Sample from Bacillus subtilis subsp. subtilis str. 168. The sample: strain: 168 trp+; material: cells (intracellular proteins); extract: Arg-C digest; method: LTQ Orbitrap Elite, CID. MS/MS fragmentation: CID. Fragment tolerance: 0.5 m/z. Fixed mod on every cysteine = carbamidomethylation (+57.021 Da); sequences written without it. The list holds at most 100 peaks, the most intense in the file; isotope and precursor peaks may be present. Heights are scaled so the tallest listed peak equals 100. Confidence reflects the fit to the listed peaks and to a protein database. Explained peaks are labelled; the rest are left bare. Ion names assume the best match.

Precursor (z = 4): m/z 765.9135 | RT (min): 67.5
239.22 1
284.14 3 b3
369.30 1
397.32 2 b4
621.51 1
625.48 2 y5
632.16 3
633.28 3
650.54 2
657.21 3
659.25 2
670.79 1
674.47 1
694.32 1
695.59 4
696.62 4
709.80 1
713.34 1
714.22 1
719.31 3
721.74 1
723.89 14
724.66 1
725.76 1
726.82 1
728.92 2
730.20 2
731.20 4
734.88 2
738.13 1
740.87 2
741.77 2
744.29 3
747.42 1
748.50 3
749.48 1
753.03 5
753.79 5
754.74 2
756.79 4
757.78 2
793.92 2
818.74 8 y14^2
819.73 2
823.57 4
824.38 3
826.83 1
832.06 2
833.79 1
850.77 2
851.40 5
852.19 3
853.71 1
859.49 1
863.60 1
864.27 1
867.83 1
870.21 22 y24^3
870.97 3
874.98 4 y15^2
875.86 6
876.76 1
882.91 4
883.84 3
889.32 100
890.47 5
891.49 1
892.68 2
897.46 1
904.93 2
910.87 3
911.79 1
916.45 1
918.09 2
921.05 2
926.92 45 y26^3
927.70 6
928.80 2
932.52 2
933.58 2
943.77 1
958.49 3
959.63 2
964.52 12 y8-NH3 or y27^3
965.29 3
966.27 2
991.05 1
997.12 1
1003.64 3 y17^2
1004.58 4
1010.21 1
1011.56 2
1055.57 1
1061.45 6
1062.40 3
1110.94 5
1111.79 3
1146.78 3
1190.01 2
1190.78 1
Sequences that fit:
#1 VAILGGGDSAVDWALMLEPIAKEVSIIHR: near certain, 99%
Modifications: none; Calculated monoisotopic mass: 3059.6478 Da; Bonds covered: 7 of 28; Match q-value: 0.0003; Taxon: Bacillus subtilis; Observed mass: 3059.625 Da; Residues whose order the peaks leave open: V1-I3, G6-D12, W13-A14, M16-V24, S25-R29